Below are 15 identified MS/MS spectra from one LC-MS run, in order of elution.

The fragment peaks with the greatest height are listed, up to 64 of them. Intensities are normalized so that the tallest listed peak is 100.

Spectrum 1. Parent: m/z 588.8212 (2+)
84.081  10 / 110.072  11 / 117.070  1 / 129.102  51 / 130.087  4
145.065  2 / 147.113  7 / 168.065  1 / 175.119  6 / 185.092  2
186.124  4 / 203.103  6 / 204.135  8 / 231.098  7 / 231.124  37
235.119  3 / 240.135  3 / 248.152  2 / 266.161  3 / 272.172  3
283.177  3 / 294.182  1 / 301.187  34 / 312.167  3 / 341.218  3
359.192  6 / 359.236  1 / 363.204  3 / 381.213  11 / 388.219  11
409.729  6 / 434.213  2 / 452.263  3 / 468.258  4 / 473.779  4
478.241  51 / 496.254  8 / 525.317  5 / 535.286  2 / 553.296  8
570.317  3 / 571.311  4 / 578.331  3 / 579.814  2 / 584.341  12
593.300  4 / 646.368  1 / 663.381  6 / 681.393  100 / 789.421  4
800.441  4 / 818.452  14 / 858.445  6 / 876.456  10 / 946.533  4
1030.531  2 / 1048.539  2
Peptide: TEKHPPVSPGK (confidence 0.99)
Precursor error: -1.7 ppm; Neutral mass: 1175.628 Da; Order not fixed by the main ion series: T1-E2, P6-V7
Marked peaks: 147.113 y1, 204.135 y2, 301.187 y3, 388.219 y4, 584.341 y6, 681.393 y7, 818.452 y8, 409.729 y8²⁺, 473.779 y9²⁺, 231.098 b2, 359.192 b3, 496.254 b4, 593.300 b5, 789.421 b7, 876.456 b8, 1030.531 b10, 129.102 y1-H2O, 130.087 y1-NH3, 186.124 y2-H2O, 283.177 y3-H2O, 663.381 y7-H2O, 800.441 y8-H2O, 478.241 b4-H2O, 858.445 b8-H2O, 203.103 a2, 468.258 a4, 579.814 p-H2O²⁺, 185.092 int(SP), 235.119 int(HP), 266.161 int(KH), 294.182 int(PPV), 381.213 int(PPVS), 535.286 int(PPVSPG), 84.081 imm K-NH3, 110.072 imm H

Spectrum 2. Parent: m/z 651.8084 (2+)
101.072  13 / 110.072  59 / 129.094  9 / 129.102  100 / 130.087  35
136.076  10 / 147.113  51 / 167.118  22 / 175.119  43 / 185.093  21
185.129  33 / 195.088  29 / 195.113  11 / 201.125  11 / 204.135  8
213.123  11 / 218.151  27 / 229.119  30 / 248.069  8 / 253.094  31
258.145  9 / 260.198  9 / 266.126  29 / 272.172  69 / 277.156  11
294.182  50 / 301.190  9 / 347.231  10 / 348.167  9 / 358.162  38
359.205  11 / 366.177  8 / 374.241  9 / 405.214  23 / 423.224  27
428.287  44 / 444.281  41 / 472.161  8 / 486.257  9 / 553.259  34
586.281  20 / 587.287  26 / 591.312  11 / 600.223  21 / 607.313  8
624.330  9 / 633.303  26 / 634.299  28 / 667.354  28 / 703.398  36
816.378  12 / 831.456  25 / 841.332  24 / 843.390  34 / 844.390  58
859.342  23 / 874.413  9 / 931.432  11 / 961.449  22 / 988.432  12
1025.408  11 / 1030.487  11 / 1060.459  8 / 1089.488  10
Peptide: SC[+57.0215]SHQTSAPSLK (confidence 0.99)
Precursor error: -0.9 ppm; Neutral mass: 1301.602 Da; Order not fixed by the main ion series: S1-C2, S3-H4, T6-A8
Marked peaks: 147.113 y1, 260.198 y2, 347.231 y3, 444.281 y4, 703.398 y7, 831.456 y8, 248.069 b2, 472.161 b4, 600.223 b5, 859.342 b8, 129.102 y1-H2O, 130.087 y1-NH3, 841.332 b8-H2O, 1025.408 b10-H2O, 101.072 imm Q, 110.072 imm H

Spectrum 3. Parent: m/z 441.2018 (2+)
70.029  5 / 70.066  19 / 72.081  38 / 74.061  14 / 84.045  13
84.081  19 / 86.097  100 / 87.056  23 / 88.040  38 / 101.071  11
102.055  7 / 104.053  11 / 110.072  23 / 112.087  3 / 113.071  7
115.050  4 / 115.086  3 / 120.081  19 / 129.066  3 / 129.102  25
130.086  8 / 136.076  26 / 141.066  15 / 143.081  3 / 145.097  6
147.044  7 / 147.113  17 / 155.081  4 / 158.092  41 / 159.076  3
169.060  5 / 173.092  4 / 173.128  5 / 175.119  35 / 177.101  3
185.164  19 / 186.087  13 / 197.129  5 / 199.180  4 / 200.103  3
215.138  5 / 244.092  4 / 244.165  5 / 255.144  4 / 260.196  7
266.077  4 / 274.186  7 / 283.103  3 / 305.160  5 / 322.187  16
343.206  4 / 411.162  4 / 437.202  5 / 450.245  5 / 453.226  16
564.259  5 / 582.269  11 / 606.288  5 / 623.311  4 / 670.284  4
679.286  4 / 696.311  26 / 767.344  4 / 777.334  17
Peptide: NANEMFR (confidence 0.99)
Precursor error: +3.3 ppm; Neutral mass: 880.389 Da; Order not fixed by the main ion series: none
Marked peaks: 175.119 y1, 322.187 y2, 453.226 y3, 582.269 y4, 696.311 y5, 767.344 y6, 186.087 b2, 305.160 y2-NH3, 564.259 y4-H2O, 679.286 y5-NH3, 169.060 b2-NH3, 283.103 b3-NH3, 411.162 b4-H2O, 87.056 a1, 158.092 a2, 84.045 imm E-H2O, 102.055 imm E, 104.053 imm M, 112.087 imm R-NH3, 120.081 imm F

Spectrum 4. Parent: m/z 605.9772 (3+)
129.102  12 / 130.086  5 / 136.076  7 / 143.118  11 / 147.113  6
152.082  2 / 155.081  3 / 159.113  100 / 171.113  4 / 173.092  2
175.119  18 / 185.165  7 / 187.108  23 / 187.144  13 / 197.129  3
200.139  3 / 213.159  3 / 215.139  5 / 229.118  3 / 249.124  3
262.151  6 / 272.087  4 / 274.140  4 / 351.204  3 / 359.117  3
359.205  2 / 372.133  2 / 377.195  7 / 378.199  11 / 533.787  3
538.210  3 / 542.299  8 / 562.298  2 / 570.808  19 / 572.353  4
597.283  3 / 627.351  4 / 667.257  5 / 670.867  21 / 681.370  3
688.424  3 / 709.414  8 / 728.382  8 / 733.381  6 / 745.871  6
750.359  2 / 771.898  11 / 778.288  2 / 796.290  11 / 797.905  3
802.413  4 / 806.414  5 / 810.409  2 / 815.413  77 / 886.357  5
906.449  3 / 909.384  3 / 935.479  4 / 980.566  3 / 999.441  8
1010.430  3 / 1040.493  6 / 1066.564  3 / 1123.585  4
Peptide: SVSSDSLGPPRPVSTSSR (confidence 0.99)
Precursor error: -1.4 ppm; Neutral mass: 1814.910 Da; Order not fixed by the main ion series: S1-V2, P9-R11, P12-S16
Marked peaks: 175.119 y1, 262.151 y2, 733.381 y7, 542.299 y10²⁺, 570.808 y11²⁺, 627.351 y12²⁺, 670.867 y13²⁺, 728.382 y14²⁺, 771.898 y15²⁺, 815.413 y16²⁺, 187.108 b2, 274.140 b3, 1066.564 y10-NH3, 533.787 y10-NH3²⁺, 1123.585 y11-NH3, 562.298 y11-NH3²⁺, 806.414 y16-H2O²⁺, 159.113 a2, 143.118 int(LG-CO), 155.081 int(GP), 171.113 int(LG), 197.129 int(PV)

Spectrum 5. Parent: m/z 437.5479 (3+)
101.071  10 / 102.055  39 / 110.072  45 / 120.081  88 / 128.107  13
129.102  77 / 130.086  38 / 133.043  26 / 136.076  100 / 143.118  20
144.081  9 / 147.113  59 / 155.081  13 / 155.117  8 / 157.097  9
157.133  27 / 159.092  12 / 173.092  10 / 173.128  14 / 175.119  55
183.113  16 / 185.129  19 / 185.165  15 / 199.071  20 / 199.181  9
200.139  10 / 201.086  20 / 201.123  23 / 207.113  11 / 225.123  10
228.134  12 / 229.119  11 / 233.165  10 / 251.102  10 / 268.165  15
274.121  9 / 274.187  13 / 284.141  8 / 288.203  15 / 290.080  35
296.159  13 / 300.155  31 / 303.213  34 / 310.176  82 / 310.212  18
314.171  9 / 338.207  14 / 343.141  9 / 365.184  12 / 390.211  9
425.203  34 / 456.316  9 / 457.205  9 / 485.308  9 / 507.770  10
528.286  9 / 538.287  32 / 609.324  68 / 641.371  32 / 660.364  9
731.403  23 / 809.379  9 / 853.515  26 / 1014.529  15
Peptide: EAIC[+57.0215]EVALDYK (confidence 0.99)
Precursor error: -0.4 ppm; Neutral mass: 1309.622 Da; Order not fixed by the main ion series: E1-A2, C4-V6
Marked peaks: 147.113 y1, 310.176 y2, 425.203 y3, 538.287 y4, 609.324 y5, 201.086 b2, 314.171 b3, 129.102 y1-H2O, 130.086 y1-NH3, 296.159 b3-H2O, 102.055 a1, 173.092 a2, 300.155 int(EVA), 133.043 imm C(cam), 136.076 imm Y

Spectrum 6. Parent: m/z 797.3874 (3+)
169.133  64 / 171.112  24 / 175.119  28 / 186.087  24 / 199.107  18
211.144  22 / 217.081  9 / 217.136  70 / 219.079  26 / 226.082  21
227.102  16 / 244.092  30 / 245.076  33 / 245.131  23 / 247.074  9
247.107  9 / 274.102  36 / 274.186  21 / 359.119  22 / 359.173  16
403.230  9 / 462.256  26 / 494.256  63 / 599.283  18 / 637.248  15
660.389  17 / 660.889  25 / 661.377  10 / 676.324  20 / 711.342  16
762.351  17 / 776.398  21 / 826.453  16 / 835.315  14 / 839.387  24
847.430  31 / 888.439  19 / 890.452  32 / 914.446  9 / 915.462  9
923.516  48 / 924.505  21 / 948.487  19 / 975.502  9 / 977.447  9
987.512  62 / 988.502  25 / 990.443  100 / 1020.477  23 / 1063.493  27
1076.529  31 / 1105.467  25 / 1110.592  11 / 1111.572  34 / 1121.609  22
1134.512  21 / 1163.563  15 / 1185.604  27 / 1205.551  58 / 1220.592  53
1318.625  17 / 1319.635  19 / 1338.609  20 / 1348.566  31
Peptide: GQPPAATGPGADGQPTPPWITM[+15.9949]AR (confidence 0.90)
Precursor error: -3.4 ppm; Neutral mass: 2389.140 Da; Order not fixed by the main ion series: G1-Q2, P3-D12, G13-Q14, P15-T16, P18-A23
Marked peaks: 175.119 y1, 890.452 y7, 987.512 y8, 494.256 y8²⁺, 1185.604 y10, 186.087 b2, 1020.477 b12, 1205.551 b14, 826.453 y7-CH4SO, 462.256 y8-CH4SO²⁺, 1121.609 y10-CH4SO

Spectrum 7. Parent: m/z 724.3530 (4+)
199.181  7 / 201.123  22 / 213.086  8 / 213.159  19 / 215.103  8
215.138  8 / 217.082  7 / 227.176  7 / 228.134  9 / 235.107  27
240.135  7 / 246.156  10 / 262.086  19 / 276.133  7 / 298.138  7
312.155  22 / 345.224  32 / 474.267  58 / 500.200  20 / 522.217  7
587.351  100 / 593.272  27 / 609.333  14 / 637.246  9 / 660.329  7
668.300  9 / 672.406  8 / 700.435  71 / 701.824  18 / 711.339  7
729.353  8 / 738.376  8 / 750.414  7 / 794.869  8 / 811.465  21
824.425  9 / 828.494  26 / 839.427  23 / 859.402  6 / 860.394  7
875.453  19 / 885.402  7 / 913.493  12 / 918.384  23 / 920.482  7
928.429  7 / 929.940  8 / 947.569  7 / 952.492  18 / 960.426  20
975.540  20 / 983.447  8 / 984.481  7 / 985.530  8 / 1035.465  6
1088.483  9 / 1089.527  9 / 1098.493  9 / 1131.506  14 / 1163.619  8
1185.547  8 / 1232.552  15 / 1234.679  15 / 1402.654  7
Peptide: IM[+15.9949]EFHHSHVGQTPAESDFQLLEVAR (confidence 0.90)
Precursor error: +0.4 ppm; Neutral mass: 2893.383 Da; Order not fixed by the main ion series: I1-A14, E15-D17, A24-R25
Marked peaks: 246.156 y2, 345.224 y3, 474.267 y4, 587.351 y5, 700.435 y6, 828.494 y7, 794.869 b14²⁺, 960.426 b17²⁺, 811.465 y7-NH3, 701.824 b12-H2O²⁺, 199.181 int(LL-CO), 217.082 int(ES), 227.176 int(LL), 276.133 int(FQ), 298.138 int(PAE), 500.200 int(PAESD)

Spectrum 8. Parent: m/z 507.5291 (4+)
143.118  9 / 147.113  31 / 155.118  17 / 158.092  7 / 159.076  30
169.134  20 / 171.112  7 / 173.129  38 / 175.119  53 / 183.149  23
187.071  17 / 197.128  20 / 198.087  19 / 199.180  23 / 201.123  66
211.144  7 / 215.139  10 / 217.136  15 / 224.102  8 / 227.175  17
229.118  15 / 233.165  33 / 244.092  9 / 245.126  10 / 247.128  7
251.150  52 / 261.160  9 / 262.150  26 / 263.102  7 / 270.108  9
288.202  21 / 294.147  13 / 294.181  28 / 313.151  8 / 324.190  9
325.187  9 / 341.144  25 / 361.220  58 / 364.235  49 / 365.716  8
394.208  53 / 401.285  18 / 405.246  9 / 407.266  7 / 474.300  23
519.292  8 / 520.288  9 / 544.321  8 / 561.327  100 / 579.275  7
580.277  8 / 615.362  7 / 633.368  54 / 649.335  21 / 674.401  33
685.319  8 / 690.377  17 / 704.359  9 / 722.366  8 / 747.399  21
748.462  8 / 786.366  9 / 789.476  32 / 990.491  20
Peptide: LHLPTAPPPLNEGESLVSR (confidence 0.99)
Precursor error: +1.3 ppm; Neutral mass: 2026.087 Da; Order not fixed by the main ion series: L1-H2, P4-A6, P8-L10, N11-E12
Marked peaks: 175.119 y1, 262.150 y2, 361.220 y3, 474.300 y4, 561.327 y5, 690.377 y6, 747.399 y7, 990.491 y9, 649.335 y12²⁺, 251.150 b2, 364.235 b3, 633.368 b6, 365.716 b7²⁺, 158.092 y1-NH3, 245.126 y2-NH3, 544.321 b5-H2O, 615.362 b6-H2O, 325.187 int(PLN), 405.246 int(PPPL), 519.292 int(PPPLN)

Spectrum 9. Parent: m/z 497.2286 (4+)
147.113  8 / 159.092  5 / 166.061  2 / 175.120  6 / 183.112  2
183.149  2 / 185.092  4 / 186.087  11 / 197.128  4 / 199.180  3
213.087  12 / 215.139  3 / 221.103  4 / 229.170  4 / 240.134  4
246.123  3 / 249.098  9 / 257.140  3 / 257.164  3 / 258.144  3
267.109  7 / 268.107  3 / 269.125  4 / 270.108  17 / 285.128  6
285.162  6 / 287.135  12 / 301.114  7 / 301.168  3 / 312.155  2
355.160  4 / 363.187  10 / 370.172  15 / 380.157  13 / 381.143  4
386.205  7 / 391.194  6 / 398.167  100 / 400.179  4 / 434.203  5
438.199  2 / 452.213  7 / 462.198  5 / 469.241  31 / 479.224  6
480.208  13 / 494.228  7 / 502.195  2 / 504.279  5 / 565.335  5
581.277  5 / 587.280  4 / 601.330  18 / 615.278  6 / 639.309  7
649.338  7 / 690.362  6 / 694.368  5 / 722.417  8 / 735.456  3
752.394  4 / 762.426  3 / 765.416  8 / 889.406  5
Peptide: EHMTTNVFHFTFMSEK (confidence 0.90)
Precursor error: +2.1 ppm; Neutral mass: 1984.885 Da; Order not fixed by the main ion series: E1-H2, M3-H9, F10-F12, S14-E15
Marked peaks: 147.113 y1, 363.187 y3, 494.228 y4, 889.406 y7, 267.109 b2, 258.144 y2-H2O, 249.098 b2-H2O

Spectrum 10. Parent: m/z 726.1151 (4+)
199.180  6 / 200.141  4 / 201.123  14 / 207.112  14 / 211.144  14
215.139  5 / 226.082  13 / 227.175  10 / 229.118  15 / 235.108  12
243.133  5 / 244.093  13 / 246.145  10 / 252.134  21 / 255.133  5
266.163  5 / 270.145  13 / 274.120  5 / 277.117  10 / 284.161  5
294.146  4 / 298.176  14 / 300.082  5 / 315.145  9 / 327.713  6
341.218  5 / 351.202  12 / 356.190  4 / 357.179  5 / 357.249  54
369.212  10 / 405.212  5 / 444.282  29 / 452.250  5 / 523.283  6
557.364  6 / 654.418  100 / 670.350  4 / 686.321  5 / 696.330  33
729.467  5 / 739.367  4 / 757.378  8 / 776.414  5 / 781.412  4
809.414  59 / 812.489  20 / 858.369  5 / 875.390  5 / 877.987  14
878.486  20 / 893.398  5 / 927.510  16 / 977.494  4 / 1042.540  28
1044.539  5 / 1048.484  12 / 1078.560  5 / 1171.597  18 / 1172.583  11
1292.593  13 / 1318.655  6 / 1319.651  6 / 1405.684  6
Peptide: HKSDVEIPATVTAFSFEDDSAPLSPLK (confidence 0.99)
Precursor error: -4.5 ppm; Neutral mass: 2900.431 Da; Order not fixed by the main ion series: H1-K2, S3-E6, P8-T10, V11-F14, F16-E17, S20-A21, P25-K27
Marked peaks: 357.249 y3, 444.282 y4, 557.364 y5, 654.418 y6, 327.713 y6²⁺, 812.489 y8, 927.510 y9, 1042.540 y10, 1318.655 y12, 1405.684 y13, 266.163 b2, 696.330 b6, 809.414 b7, 405.212 b7²⁺, 1078.560 b10, 201.123 int(TV), 207.112 int(FS-CO), 211.144 int(IP), 215.139 int(EI-CO), 229.118 int(VE), 235.108 int(FS), 243.133 int(EI), 252.134 int(PAT-H2O), 270.145 int(PAT), 277.117 int(FE), 298.176 int(PLS), 369.212 int(PATV), 1319.651 y12 M+1

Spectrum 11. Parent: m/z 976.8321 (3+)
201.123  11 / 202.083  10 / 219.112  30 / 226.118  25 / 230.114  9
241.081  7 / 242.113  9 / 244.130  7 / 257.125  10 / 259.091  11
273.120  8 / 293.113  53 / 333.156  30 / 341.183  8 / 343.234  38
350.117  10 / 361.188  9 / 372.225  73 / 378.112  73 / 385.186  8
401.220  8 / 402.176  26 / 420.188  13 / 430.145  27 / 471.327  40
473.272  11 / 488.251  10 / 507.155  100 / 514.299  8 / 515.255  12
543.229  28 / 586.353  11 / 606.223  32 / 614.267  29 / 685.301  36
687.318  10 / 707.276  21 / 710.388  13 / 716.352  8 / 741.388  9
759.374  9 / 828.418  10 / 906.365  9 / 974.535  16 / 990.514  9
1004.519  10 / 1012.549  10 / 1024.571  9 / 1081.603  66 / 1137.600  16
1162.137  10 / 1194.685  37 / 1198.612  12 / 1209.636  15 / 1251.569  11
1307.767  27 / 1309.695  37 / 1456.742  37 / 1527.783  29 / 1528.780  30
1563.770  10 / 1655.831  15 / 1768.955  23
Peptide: FANSLSGVQQQLQAFTAYC[+57.0215]TLEKPVK (confidence 0.99)
Precursor error: -3.6 ppm; Neutral mass: 2927.474 Da; Order not fixed by the main ion series: F1-A2, S6-Q11, T16-A17, C19-E22, P24-K26
Marked peaks: 343.234 y3, 471.327 y4, 974.535 y8, 1137.600 y9, 1309.695 y11, 1456.742 y12, 1527.783 y13, 1655.831 y14, 828.418 y14²⁺, 1768.955 y15, 1198.612 y21²⁺, 219.112 b2, 333.156 b3, 420.188 b4, 1004.519 y17-NH3²⁺, 402.176 b4-H2O, 515.255 b5-H2O, 759.374 b8-NH3, 226.118 int(SGV-H2O), 244.130 int(SGV), 273.120 int(ANS), 1528.780 y13 M+1

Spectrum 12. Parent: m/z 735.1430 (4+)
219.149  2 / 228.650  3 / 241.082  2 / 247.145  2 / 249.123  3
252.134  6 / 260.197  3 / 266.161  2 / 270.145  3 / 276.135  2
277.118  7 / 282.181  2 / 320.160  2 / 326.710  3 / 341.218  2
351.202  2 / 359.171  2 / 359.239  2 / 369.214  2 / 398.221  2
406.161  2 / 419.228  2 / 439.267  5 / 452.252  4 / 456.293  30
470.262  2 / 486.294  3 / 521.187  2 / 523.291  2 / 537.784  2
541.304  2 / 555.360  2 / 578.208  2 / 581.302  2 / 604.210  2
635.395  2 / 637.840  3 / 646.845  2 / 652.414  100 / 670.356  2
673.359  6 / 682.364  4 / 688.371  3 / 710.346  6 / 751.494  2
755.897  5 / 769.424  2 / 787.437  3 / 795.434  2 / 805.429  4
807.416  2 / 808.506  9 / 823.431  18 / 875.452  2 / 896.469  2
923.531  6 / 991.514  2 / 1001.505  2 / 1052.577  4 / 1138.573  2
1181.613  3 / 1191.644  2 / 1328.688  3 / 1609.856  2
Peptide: HKSEVEIPATVTAFVFEEDGVPVPALR (confidence 0.99)
Precursor error: +4.9 ppm; Neutral mass: 2936.543 Da; Order not fixed by the main ion series: H1-K2, S3-V5, P8-A9, T10-V11, G20-V21, A25-R27
Marked peaks: 359.239 y3, 456.293 y4, 228.650 y4²⁺, 555.360 y5, 652.414 y6, 326.710 y6²⁺, 808.506 y8, 923.531 y9, 1052.577 y10, 1181.613 y11, 1328.688 y12, 266.161 b2, 581.302 b5, 710.346 b6, 823.431 b7, 991.514 b9, 1191.644 b11, 646.845 b12²⁺, 682.364 b13²⁺, 755.897 b14²⁺, 1609.856 b15, 805.429 b15²⁺, 439.267 y4-NH3, 537.784 b10-H2O²⁺, 637.840 b12-H2O²⁺, 673.359 b13-H2O²⁺, 795.434 a7, 219.149 int(FV-CO), 247.145 int(FV), 249.123 int(FE-CO), 252.134 int(PAT-H2O), 270.145 int(PAT), 277.118 int(FE), 282.181 int(IPA), 320.160 int(TAF), 369.214 int(PATV), 406.161 int(FEE), 419.228 int(VTAF), 470.262 int(PATVT), 521.187 int(FEED)

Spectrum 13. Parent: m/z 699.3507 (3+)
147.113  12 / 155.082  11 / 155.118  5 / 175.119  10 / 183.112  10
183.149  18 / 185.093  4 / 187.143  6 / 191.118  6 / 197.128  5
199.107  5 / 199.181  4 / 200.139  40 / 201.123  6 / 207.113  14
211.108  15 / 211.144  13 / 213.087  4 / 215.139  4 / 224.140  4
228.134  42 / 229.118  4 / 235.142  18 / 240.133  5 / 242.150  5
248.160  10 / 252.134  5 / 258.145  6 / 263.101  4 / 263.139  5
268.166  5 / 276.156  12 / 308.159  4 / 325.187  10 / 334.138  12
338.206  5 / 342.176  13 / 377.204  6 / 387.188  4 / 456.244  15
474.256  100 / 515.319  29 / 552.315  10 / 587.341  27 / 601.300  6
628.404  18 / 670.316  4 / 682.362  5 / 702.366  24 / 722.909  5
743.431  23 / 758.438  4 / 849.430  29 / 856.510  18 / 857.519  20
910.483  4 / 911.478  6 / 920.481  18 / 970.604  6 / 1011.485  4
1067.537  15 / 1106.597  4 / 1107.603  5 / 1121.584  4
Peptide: NLNPIFNESFAFDIPTEK (confidence 0.99)
Precursor error: +1.9 ppm; Neutral mass: 2095.030 Da; Order not fixed by the main ion series: N1-L2, P4-I5, F6-S9
Marked peaks: 147.113 y1, 276.156 y2, 377.204 y3, 474.256 y4, 587.341 y5, 702.366 y6, 849.430 y7, 920.481 y8, 1067.537 y9, 228.134 b2, 342.176 b3, 552.315 b5, 258.145 y2-H2O, 456.244 y4-H2O, 229.118 y4-NH3²⁺, 211.108 b2-NH3, 682.362 b6-NH3, 1011.485 b9-H2O, 200.139 a2, 183.149 int(PI-CO), 199.107 int(PT), 211.144 int(PI), 263.101 int(FD), 325.187 int(LNP), 334.138 int(AFD), 601.300 int(PIFNE)

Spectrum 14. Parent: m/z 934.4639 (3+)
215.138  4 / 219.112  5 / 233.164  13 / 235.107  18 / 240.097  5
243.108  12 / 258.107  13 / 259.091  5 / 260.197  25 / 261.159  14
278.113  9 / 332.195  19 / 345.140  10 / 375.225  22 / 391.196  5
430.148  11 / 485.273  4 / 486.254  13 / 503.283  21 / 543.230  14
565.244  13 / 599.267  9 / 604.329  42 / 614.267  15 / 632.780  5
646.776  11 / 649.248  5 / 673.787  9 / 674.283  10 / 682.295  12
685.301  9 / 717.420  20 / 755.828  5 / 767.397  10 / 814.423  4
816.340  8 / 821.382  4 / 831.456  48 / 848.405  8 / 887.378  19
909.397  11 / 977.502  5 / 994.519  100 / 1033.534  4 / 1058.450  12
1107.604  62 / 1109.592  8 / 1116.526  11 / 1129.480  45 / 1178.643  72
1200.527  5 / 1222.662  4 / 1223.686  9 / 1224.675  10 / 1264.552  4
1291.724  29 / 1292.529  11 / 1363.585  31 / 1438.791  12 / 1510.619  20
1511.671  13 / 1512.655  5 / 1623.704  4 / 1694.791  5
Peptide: GYGLC[+57.0215]HGAAGNAYAFLALYNLTQDLK (confidence 0.99)
Precursor error: +2.0 ppm; Neutral mass: 2800.370 Da; Order not fixed by the main ion series: G1-G3, C5-A8, G10-N11, L25-K26
Marked peaks: 260.197 y2, 375.225 y3, 503.283 y4, 604.329 y5, 717.420 y6, 831.456 y7, 994.519 y8, 1107.604 y9, 1178.643 y10, 1291.724 y11, 1438.791 y12, 278.113 b3, 391.196 b4, 816.340 b8, 887.378 b9, 1058.450 b11, 1129.480 b12, 565.244 b12²⁺, 646.776 b13²⁺, 1363.585 b14, 682.295 b14²⁺, 755.828 b15²⁺, 1694.791 b17, 485.273 y4-H2O, 486.254 y4-NH3, 814.423 y7-NH3, 977.502 y8-NH3, 673.787 b14-NH3²⁺, 215.138 int(LT), 219.112 int(AF), 233.164 int(FL-CO), 235.107 int(AY), 243.108 int(AGN), 261.159 int(FL), 332.195 int(AFL), 345.140 int(TQD), 674.283 b14-NH3²⁺ M+1

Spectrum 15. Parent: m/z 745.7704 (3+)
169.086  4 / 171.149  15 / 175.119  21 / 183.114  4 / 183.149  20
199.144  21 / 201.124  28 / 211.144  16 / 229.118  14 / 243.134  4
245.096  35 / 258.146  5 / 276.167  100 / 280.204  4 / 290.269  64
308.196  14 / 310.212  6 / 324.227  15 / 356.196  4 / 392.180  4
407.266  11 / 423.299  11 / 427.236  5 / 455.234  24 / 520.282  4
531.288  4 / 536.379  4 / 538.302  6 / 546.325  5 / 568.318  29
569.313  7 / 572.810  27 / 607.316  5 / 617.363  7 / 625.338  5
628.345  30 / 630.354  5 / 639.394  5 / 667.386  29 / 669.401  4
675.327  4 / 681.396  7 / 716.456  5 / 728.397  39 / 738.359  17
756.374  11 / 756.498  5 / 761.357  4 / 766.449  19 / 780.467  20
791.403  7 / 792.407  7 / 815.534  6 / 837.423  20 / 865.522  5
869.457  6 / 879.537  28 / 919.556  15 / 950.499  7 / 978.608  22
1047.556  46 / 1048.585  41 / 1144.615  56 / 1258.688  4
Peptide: VVLPM[+15.9949]PILVLPPIVMSMLEK (confidence 0.99)
Precursor error: +1.7 ppm; Neutral mass: 2234.289 Da; Order not fixed by the main ion series: L3-I7, M17-K20
Marked peaks: 520.282 y4, 607.316 y5, 738.359 y6, 837.423 y7, 950.499 y8, 1047.556 y9, 1144.615 y10, 572.810 y10²⁺, 199.144 b2, 766.449 b7, 879.537 b8, 978.608 b9, 258.146 y2-H2O, 538.302 b5-H2O, 171.149 a2, 308.196 int(LPP), 310.212 int(VLP), 324.227 int(PIL), 407.266 int(VLPP), 423.299 int(PILV), 455.234 int(LPM[+15.9949]P), 536.379 int(PILVL), 568.318 int(PM[+15.9949]PIL), 625.338 int(PPIVMS), 667.386 int(PM[+15.9949]PILV)

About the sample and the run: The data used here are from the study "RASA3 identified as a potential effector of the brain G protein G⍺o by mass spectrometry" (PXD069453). The sample is from Mus musculus. Recorded for this sample: material: whole brain lysate immunoprecipitate; treatment: anti-Gαo IP, GDP; dose: 100 µM nucleotide; extract: gel plug in-gel tryptic digest. The protease used was trypsin. Instrument used: Q Exactive Plus.